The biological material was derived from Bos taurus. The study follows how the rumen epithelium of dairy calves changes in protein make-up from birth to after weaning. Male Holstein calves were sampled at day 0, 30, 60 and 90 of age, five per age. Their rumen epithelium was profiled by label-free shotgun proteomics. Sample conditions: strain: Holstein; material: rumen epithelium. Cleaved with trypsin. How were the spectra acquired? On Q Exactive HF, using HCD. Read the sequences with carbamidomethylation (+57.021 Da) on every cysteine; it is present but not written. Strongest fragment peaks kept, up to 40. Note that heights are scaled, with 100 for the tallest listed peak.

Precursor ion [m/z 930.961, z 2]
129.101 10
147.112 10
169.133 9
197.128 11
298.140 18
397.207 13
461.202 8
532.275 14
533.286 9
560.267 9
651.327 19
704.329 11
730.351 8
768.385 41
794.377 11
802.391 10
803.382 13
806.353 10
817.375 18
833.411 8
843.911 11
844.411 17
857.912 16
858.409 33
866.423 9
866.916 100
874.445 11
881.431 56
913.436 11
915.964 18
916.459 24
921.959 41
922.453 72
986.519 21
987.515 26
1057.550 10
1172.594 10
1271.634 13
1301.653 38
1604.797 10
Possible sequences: not identified